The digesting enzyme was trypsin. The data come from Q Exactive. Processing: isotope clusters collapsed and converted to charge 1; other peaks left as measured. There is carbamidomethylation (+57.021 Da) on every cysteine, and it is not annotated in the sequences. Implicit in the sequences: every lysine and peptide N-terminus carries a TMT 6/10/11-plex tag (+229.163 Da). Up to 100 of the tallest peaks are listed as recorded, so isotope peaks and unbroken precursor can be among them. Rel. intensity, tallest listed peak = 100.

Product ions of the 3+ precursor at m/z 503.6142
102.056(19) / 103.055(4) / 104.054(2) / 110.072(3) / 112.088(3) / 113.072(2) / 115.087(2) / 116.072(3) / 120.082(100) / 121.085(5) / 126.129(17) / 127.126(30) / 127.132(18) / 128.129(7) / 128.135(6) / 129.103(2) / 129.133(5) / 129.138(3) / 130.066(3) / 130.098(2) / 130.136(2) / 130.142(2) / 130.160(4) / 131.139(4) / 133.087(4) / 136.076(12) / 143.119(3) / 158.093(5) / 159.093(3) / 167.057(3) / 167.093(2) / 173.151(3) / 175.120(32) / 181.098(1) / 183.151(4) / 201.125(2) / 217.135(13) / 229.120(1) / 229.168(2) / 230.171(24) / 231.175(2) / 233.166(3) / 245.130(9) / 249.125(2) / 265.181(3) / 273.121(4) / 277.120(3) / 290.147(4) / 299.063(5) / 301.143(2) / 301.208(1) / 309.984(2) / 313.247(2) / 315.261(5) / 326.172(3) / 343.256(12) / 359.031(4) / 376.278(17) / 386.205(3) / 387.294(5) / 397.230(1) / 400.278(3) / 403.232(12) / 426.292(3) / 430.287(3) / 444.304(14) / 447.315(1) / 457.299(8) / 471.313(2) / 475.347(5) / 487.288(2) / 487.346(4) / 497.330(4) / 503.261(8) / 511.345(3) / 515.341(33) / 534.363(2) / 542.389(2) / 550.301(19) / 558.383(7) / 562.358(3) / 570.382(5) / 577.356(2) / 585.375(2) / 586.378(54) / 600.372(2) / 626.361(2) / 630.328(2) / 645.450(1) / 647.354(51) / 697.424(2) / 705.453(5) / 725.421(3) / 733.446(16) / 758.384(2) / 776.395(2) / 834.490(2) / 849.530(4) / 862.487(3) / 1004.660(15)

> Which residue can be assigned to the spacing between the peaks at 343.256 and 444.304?
Difference 101.048, in line with threonine (T) (residue mass 101.048).

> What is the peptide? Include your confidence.
LTAAFEPFLDR (confidence 99%)

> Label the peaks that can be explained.
175.120 is y1 | 290.147 is y2 | 403.232 is y3 | 550.301 is y4 | 647.354 is y5 | 776.395 is y6 | 343.256 is b1 | 444.304 is b2 | 515.341 is b3 | 586.378 is b4 | 733.446 is b5 | 862.487 is b6 | 158.093 is y1-NH3 | 273.121 is y2-NH3 | 386.205 is y3-NH3 | 630.328 is y5-NH3 | 758.384 is y6-H2O | 426.292 is b2-H2O | 497.330 is b3-H2O | 315.261 is a1 | 487.346 is a3 | 558.383 is a4 | 705.453 is a5 | 834.490 is a6 | 201.125 is int. LD-CO | 217.135 is int. PF-CO | 229.120 is int. LD | 245.130 is int. PF | 249.125 is int. FE-CO | 277.120 is int. FE | 102.056 is imm. E | 112.088 is imm. R-NH3 | 120.082 is imm. F | 230.171 is whole tag | 126.129 is reporter ion | 127.126 is reporter ion | 127.132 is reporter ion | 128.129 is reporter ion | 128.135 is reporter ion | 129.133 is reporter ion | 129.138 is reporter ion | 130.136 is reporter ion | 130.142 is reporter ion | 131.139 is reporter ion | 121.085 is imm. F isotope | 231.175 is whole tag isotope

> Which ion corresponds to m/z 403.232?
m/z 403.232 is due to y3, that is, the last 3 residues (LDR), charge 1+.

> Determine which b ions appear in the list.
b1, b2, b3, b4, b5 and b6.